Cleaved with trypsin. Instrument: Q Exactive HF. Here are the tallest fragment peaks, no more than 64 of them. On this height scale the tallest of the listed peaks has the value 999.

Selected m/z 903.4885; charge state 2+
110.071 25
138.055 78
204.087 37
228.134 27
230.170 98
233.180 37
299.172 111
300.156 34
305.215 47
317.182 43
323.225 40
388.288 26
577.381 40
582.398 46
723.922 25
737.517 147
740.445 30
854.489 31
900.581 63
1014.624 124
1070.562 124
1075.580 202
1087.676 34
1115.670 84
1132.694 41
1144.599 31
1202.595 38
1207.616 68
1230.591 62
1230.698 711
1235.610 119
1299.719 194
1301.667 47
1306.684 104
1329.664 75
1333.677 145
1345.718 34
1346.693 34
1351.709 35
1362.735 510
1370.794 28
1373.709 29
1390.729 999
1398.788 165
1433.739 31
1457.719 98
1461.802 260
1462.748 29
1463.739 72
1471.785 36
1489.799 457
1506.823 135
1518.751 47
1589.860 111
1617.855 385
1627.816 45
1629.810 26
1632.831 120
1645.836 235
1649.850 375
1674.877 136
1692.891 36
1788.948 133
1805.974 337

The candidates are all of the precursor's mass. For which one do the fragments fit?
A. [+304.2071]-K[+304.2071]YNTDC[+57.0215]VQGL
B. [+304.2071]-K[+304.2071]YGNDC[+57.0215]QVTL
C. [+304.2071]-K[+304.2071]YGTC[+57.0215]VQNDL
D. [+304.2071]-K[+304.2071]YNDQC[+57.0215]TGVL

Result: A, [+304.2071]-K[+304.2071]YNTDC[+57.0215]VQGL. Looking at matched b and y ions, we get 10 for A, 4 for B, 3 for C and 4 for D.

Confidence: near certain
Ions assigned:
- 299.172: y3-H2O
- 300.156: y3-NH3
- 305.215: tag ion
- 317.182: y3
- 737.517: b1
- 900.581: b2
- 1014.624: b3
- 1087.676: a4
- 1115.670: b4
- 1230.698: b5
- 1362.735: a6
- 1373.709: b6-NH3
- 1390.729: b6
- 1461.802: a7
- 1471.785: b7-H2O
- 1489.799: b7
- 1589.860: a8
- 1617.855: b8
- 1674.877: b9
- 1805.974: parent